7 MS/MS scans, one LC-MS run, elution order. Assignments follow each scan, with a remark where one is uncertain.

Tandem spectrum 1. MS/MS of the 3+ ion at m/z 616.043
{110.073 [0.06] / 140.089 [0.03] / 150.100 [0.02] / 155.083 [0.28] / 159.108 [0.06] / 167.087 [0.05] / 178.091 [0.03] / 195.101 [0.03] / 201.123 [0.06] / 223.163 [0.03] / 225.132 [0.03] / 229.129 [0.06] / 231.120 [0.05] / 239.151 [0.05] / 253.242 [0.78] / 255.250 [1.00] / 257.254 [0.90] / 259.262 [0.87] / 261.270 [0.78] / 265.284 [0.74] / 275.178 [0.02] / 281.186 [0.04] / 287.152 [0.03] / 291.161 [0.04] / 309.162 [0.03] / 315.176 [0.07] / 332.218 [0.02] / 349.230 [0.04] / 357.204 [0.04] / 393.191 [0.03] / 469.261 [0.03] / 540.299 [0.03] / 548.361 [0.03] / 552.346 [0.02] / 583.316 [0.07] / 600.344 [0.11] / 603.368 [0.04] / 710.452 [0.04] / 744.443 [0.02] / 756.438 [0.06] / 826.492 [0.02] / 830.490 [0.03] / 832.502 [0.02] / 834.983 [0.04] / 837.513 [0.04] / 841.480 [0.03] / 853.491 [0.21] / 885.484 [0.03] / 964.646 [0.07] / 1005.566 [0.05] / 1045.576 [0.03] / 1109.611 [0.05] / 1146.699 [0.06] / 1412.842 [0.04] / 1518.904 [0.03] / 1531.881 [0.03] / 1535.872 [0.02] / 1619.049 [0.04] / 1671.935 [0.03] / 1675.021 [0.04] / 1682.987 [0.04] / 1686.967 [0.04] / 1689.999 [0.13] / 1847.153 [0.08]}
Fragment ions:
229.129: y2-NH3
583.316: y6-NH3
600.344: y6
744.443: b9++
756.438: y8
853.491: y9
1109.611: y11
Candidate peptides:
* (tmtpro)-K(tmtpro)QQPGVPGSLAR (90%)
Molecular formula: C69[13C]14H142N20[15N]4O22; Cleavages seen: 5 of 11; Protein: Niban apoptosis regulator 1 (Niban1, G3H9S0)

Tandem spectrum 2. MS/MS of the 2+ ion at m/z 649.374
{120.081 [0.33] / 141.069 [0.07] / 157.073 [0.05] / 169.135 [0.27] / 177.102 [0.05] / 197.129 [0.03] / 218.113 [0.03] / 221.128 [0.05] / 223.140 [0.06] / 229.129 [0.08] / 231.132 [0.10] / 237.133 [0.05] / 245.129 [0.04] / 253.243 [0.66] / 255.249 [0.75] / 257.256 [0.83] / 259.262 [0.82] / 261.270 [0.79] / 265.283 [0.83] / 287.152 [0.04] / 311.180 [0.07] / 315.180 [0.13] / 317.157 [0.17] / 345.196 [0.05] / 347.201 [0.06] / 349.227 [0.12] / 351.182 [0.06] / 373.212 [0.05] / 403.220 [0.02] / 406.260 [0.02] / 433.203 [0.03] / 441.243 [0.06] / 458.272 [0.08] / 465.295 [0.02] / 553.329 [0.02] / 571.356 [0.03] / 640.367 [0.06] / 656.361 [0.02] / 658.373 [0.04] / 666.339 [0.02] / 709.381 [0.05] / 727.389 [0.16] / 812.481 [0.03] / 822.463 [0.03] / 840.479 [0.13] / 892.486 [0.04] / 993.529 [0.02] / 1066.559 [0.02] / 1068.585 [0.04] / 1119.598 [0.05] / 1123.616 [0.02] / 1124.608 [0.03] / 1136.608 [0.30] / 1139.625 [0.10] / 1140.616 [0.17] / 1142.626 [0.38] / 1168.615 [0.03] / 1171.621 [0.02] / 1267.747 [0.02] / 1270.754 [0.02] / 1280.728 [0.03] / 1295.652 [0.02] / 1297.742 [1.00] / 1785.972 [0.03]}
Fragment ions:
120.081: Imm-F
221.128: y4-NH3++
373.212: y7++
406.260: b1
441.243: y4-NH3
458.272: y4
553.329: b2
571.356: y5
640.367: b3
709.381: b4-H2O
727.389: b4
812.481: a5
822.463: b5-H2O
840.479: b5
892.486: y8
1123.616: b8
1297.742: prec
Candidate peptides:
* (tmtpro)-TFSSIPVSR (90%)
Molecular formula: C52[13C]7H97N13[15N]2O17; Cleavages seen: 6 of 8

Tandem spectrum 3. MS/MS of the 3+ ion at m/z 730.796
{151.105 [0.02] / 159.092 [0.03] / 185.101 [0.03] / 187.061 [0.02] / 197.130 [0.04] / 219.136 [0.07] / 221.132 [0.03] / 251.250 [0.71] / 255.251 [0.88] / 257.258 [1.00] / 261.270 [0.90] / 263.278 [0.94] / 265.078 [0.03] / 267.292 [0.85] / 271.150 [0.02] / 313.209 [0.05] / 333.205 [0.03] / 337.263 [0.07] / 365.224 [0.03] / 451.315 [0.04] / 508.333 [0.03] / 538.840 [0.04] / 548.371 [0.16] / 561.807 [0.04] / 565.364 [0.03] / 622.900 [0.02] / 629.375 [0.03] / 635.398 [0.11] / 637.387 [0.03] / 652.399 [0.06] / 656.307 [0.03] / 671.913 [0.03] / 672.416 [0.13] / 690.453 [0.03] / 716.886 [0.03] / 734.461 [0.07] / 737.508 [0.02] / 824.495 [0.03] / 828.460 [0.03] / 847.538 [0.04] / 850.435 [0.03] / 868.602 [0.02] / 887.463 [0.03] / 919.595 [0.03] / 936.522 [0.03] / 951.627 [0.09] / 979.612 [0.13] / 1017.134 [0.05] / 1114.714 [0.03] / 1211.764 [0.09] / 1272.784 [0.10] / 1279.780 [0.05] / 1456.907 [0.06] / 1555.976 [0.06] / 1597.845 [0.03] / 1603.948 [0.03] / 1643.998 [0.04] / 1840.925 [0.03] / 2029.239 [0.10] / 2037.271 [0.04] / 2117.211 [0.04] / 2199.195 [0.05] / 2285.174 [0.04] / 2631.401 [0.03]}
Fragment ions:
451.315: y1
538.840: b4++
548.371: y2
635.398: y3
672.416: b7++
734.461: y4
737.508: b1
951.627: a3
979.612: b3
1114.714: y8
1211.764: y9
1272.784: b6
1456.907: b8
1555.976: b9
Candidate peptides:
* (tmtpro)-K(tmtpro)NQPPVAIVSPK(tmtpro) (90%)
Molecular formula: C82[13C]21H175N19[15N]6O25; Cleavages seen: 9 of 11

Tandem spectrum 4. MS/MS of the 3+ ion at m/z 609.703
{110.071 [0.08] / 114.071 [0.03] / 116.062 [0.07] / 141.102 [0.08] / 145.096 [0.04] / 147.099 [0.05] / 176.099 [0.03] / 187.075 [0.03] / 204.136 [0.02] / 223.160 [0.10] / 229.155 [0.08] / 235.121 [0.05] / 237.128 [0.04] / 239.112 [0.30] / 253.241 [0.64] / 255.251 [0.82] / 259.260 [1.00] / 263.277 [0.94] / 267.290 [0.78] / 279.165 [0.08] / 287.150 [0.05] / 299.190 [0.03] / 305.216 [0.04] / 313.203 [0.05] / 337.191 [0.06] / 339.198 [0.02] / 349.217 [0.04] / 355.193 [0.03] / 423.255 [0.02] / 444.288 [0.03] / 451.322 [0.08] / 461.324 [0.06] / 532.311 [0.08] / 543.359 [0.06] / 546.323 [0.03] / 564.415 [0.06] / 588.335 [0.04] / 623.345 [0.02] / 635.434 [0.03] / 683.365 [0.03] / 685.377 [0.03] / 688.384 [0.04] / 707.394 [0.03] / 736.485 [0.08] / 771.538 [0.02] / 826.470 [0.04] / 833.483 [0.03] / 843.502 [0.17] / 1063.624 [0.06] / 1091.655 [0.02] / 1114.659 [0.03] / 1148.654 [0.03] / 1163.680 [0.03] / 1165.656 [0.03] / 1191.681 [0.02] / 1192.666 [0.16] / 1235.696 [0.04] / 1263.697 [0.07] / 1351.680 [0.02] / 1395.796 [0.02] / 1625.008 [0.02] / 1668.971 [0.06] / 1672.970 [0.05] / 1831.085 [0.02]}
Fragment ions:
305.216: intact tag
451.322: y1
461.324: b1
543.359: b2-NH3
564.415: y2
623.345: b9-H2O++
635.434: y3
736.485: y4
826.470: b5-NH3
843.502: b5
1192.666: b8
1263.697: b9
Candidate peptides:
* (tmtpro)-RVPADTFTALK(tmtpro) (90%)
Molecular formula: C71[13C]14H141N17[15N]4O22; Cleavages seen: 6 of 10

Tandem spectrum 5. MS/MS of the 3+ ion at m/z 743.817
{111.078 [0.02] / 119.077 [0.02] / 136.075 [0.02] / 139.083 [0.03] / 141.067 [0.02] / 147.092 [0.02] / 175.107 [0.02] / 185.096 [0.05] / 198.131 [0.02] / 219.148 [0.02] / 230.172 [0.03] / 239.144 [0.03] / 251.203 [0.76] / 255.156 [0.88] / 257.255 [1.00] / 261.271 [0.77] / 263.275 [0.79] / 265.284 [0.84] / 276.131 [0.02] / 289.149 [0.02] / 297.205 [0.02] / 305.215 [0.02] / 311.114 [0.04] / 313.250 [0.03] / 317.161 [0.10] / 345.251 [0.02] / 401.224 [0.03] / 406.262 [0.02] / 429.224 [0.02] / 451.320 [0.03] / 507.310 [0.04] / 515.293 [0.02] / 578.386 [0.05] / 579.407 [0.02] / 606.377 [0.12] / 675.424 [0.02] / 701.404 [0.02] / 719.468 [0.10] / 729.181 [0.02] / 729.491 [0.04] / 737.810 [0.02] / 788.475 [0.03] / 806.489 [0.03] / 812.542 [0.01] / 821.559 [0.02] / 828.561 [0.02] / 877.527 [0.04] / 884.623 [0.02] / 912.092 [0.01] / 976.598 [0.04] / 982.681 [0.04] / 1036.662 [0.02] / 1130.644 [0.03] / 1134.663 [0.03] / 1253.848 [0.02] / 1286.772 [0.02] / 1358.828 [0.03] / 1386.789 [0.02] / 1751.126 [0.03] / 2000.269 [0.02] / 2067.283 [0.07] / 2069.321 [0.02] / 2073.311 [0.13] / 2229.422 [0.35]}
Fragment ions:
305.215: intact tag
406.262: b1
451.320: y1
507.310: b2
578.386: a3
606.377: b3
719.468: b4
737.810: prec-H2O+++
788.475: b5-H2O
806.489: b5
812.542: y10++
877.527: b6
976.598: b7
982.681: y3
1134.663: b9
1253.848: y6
2229.422: prec
Candidate peptides:
* (tmtpro)-TTVISAVGTIVK(tmtpro)K(tmtpro) (90%)
Molecular formula: C83[13C]21H184N18[15N]6O27; Cleavages seen: 10 of 12; Protein: SAP30-binding protein (Sap30bp, G3HTU4)

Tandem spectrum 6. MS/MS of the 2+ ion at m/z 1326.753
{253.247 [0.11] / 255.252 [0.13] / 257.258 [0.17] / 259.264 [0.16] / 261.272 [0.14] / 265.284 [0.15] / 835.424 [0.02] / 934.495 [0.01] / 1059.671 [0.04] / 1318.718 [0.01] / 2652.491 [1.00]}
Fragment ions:
835.424: b5
934.495: b6
1059.671: y7
2652.491: prec
Candidate peptides:
* (tmtpro)-TWGADVINMTTVPEVVLAK(tmtpro) (60%)

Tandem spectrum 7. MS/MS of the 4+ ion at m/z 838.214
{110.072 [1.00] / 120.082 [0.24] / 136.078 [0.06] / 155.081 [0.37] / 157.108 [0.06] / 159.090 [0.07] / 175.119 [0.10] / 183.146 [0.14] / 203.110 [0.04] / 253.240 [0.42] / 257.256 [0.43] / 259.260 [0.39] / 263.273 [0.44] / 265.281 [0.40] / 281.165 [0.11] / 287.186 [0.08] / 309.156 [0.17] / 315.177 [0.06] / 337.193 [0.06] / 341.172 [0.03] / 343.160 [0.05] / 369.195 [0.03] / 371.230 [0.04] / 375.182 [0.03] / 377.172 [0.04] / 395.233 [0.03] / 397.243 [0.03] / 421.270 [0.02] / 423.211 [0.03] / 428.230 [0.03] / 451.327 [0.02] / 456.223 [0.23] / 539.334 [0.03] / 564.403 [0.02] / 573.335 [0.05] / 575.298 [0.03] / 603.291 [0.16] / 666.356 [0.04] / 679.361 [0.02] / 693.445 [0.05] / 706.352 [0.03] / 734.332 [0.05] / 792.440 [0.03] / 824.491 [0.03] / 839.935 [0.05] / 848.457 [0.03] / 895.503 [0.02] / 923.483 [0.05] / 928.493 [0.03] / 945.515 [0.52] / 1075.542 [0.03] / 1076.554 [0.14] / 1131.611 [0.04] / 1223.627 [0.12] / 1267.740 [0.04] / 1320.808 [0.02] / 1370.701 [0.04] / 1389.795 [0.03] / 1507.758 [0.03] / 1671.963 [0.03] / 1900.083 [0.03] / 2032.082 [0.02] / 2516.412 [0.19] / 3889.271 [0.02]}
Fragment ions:
451.327: y1
564.403: y2
693.445: y3
792.440: b5
824.491: y4
923.483: b6
2032.082: b17
Candidate peptides:
* (tmtpro)-SLEASMPGAQVLGNQIMPGLLNMEIK(tmtpro) (90%)
Molecular formula: C134[13C]14H251N33[15N]4O43S3; Cleavages seen: 7 of 25; Protein: Zinc finger CCCH domain-containing protein 7A isoform X1 (Zc3h7a, A0A9J7GAP7)

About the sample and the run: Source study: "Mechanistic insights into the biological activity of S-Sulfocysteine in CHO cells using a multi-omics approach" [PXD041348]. The origin of the sample is Cricetulus griseus. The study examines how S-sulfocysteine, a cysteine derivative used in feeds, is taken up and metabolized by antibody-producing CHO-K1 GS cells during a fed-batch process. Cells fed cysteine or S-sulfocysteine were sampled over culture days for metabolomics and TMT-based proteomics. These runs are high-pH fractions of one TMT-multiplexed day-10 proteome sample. Experimental condition: run type: fraction series; strain: CHO-K1 GS; material: cells; extract: tryptic peptides, high pH reversed-phase fraction; fraction: fraction 4. The protease used was trypsin. Instrument used: timsTOF Pro.